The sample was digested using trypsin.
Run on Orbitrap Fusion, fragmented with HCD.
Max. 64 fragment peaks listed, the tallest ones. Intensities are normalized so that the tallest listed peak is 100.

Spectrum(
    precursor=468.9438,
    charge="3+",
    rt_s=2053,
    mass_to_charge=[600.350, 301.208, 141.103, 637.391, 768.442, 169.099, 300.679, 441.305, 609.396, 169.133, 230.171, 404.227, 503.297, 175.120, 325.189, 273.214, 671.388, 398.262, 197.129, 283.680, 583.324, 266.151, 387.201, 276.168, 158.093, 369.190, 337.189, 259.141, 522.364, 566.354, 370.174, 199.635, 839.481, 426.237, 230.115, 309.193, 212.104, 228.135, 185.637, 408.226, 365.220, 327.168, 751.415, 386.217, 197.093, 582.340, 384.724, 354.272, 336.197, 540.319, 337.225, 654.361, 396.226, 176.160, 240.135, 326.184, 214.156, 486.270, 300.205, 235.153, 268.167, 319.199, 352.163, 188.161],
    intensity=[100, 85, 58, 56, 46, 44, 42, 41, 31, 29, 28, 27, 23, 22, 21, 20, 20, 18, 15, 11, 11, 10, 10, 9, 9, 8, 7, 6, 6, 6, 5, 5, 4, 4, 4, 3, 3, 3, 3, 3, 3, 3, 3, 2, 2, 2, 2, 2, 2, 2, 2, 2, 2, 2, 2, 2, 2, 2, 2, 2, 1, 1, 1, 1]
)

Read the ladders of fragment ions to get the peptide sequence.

From precursor m/z 468.9438 and charge 3+, the neutral mass comes to 1403.810 Da.

We read the y series from the C-terminus, starting from water plus a proton (19.018):
y1 175.120: +156.102 = R
y2 276.168: +101.048 = T
y3 404.227: +128.059 = Q
y4 503.297: +99.070 = V
y5 600.350: +97.053 = P
y6 671.388: +71.038 = A
y7 768.442: +97.054 = P
y8 839.481: +71.039 = A
The whole peptide (MH+) lies 565.34 above the last y ion, matching a gap, not read here

b ladder, starting at 1.007 for a proton, read from the N-terminus:
b1 301.208: +300.201 = A with the terminal +229.16
b2 398.262: +97.054 = P
b4 566.354: +168.092 = perhaps A + P (order unknown)
b5 637.391: +71.037 = A

What the steps support is (+229.16)-AP(168.092 Da)APAPVQTR; they leave the rest open.

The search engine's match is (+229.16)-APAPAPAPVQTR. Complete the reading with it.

168.092 = AP (calculated 168.090)
Total: 1403.809 Da calculated, 1403.810 Da from the precursor.

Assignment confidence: 0.99
Matched peaks: y1 +R 175.12, y2 +T 276.17, y3 +Q 404.23, y4 +V 503.30, y5 +P 600.35, y5^2 300.68, y6 +A 671.39, y6^2 336.20, y7 +P 768.44, y7^2 384.72, y8 +A 839.48, b1 +(+229.16)-A 301.21, b2 +P 398.26, b4 +AP 566.35, b5 +A 637.39, y1-NH3 158.09, y2-NH3 259.14, y3-H2O 386.22, y3-NH3 387.20, y4-NH3 486.27, y5-H2O 582.34, y5-NH3 583.32, y6-NH3 654.36, y7-NH3 751.42, a1 273.21, a3 441.31, a5 609.40, internal-PA-CO 141.10, internal-PA 169.10, internal-PV-CO 169.13, internal-PV 197.13, internal-QT-H2O 212.10, internal-VQ 228.14, internal-QT 230.12, internal-APA 240.14, internal-PAP 266.15, internal-APV 268.17, internal-PVQ 325.19, internal-PAPA 337.19, internal-PAPV 365.22, internal-APVQ 396.23, internal-PVQT 426.24, intact tag 230.17